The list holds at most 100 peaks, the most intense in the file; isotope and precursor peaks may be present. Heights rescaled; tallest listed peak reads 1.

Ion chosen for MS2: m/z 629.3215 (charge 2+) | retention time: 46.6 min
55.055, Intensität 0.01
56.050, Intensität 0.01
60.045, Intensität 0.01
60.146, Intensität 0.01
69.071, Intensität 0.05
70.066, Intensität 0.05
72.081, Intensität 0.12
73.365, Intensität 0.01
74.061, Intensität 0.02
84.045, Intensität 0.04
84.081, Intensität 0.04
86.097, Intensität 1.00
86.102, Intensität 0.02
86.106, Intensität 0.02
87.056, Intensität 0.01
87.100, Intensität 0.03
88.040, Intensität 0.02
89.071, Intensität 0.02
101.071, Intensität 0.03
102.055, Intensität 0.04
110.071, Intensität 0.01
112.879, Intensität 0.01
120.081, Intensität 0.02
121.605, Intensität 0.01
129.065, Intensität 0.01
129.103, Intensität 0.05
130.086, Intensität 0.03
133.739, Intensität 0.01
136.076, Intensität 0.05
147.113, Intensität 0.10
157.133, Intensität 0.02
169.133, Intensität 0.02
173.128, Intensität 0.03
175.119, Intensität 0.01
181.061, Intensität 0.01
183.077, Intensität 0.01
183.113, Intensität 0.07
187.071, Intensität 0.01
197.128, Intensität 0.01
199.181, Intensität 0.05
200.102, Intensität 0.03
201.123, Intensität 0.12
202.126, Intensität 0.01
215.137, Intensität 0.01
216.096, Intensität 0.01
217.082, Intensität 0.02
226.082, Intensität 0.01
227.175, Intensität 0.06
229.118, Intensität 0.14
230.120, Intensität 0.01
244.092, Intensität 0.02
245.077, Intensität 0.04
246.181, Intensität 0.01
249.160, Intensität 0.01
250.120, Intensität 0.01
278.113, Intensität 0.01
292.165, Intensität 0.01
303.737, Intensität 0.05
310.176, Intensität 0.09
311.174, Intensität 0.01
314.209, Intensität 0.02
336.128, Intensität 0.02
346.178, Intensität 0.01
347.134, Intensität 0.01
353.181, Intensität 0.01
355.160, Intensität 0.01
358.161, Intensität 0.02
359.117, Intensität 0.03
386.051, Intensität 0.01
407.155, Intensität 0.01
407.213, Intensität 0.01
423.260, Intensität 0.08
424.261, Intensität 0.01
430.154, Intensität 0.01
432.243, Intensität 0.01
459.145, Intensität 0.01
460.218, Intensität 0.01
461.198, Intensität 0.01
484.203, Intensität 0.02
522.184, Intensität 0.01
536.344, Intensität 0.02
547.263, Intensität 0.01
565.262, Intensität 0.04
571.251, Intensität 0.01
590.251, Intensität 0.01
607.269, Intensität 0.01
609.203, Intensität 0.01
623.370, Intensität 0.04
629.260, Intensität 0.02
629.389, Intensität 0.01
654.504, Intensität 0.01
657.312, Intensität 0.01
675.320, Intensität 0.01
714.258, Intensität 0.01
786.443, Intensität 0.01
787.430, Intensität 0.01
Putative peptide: IDENYSILYK
Probability correct: 99%
Mods: none | Formula: C58H88N12O19 | Calculated monoisotopic mass: 1256.6289 Da | Mass error: -0.3 ppm | Intensity explained: 68% | Backbone bonds with an ion: 8 of 9 | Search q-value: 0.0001 | From protein: Uncharacterized protein (R53137_KAKDMLNK_01284, A0ABN9YWI2) | Position in protein: 72-81 | Organism: Fructobacillus tropaeoli | Precursor neutral mass: 1256.628 Da | Residues whose order the peaks leave open: I1-D2
Labelled peaks: 60.05 imm(S) | 84.05 imm(E-H2O) | 84.08 imm(K-NH3) | 86.10 imm(L/I) | 87.06 imm(N) | 88.04 imm(D) | 102.06 imm(E) | 129.10 y1-H2O | 130.09 y1-NH3 | 136.08 imm(Y) | 147.11 y1 | 199.18 int IL-CO | 201.12 a2 | 202.13 a2 M+1 | 216.10 int EN-CO | 217.08 int DE-CO | 226.08 int EN-H2O | 227.18 int IL | 229.12 b2 | 230.12 b2 M+1 | 244.09 int EN | 245.08 int DE | 250.12 int NY-CO | 278.11 int NY | 292.17 y2-H2O | 310.18 y2 | 314.21 int SIL | 358.16 b3 | 359.12 int DEN | 407.16 int ENY | 423.26 y3 | 424.26 y3 M+1 | 522.18 int DENY | 536.34 y4 | 623.37 y5 | 786.44 y6

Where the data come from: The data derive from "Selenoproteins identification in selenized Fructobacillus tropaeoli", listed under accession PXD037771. Organism(s): Fructobacillus tropaeoli. The digest was prepared with trypsin. These are HCD spectra acquired on Q Exactive HF.